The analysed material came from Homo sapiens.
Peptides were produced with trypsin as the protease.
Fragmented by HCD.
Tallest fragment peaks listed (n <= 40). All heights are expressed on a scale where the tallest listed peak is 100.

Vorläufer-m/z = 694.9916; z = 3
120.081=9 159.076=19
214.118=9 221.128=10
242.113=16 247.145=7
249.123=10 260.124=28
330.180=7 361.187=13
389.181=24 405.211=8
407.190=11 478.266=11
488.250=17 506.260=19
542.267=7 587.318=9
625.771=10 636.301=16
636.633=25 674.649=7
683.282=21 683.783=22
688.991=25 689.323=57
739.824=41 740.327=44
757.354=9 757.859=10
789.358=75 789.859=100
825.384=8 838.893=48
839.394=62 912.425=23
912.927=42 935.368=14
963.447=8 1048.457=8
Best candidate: TGTFVVIDAMLDM[+15.9949]MHTER
ID confidence: 55%
Close rivals: TGTFVVIDAMLDMM[+15.9949]HTER (prob. 45%)
Source protein: Receptor-type tyrosine-protein phosphatase alpha (PTPRA, P18433)
Location: 449-466
Species: Homo sapiens
Precursor neutral mass: 2081.953 Da
Ion assignments (first sequence): 405.211 is y3; 542.267 is y4; 935.368 is y7; 1048.457 is y8; 625.771 is y10++; 683.282 is y11++; 739.824 is y12++; 789.358 is y13++; 838.893 is y14++; 912.425 is y15++; 159.076 is b2; 260.124 is b3; 407.190 is b4; 506.260 is b5; 757.354 is y13-CH4SO++; 242.113 is b3-H2O; 389.181 is b4-H2O; 488.250 is b5-H2O; 587.318 is b6-H2O; 478.266 is a5; 688.991 is parent-H2O+++; 689.323 is parent-NH3+++; 221.128 is internal-TF-CO; 247.145 is internal-FV; 249.123 is internal-TF; 120.081 is imm. F; 683.783 is y11++ isotope; 740.327 is y12++ isotope; 757.859 is y13-CH4SO++ isotope; 789.859 is y13++ isotope; 839.394 is y14++ isotope; 912.927 is y15++ isotope